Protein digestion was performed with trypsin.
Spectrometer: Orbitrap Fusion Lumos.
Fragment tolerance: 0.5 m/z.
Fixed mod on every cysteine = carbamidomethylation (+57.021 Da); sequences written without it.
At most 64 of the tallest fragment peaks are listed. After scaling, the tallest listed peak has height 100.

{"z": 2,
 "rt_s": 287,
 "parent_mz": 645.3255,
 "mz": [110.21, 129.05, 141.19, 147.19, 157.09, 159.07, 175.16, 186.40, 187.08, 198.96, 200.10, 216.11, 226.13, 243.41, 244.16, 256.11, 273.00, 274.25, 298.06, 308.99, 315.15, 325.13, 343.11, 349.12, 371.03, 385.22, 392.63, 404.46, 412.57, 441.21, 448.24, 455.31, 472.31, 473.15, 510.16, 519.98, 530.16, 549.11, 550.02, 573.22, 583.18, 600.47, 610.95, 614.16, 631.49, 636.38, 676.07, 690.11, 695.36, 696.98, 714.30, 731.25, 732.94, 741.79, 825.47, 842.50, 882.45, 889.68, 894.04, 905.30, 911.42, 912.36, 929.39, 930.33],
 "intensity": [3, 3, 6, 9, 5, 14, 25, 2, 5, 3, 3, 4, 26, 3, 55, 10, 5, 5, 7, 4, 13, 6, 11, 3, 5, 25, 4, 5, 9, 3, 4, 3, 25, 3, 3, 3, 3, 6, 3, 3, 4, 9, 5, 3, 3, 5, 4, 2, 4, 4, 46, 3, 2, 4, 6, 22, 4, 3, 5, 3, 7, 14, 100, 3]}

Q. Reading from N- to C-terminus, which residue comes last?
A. R, arginine.

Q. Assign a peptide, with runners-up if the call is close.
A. SSSVSQNQSPLR
ID confidence: 0.99

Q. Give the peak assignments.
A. 147.19 is a2, 175.16 is y1 or b2, 244.16 is b3-H2O, 343.11 is b4-H2O, 385.22 is y3, 448.24 is b5, 455.31 is y4-NH3, 472.31 is y4, 473.15 is y4 M+1, 600.47 is y5, 714.30 is y6, 825.47 is y7-NH3, 842.50 is y7, 905.30 is b9, 911.42 is y8-H2O, 912.36 is y8-NH3, 929.39 is y8, 930.33 is y8 M+1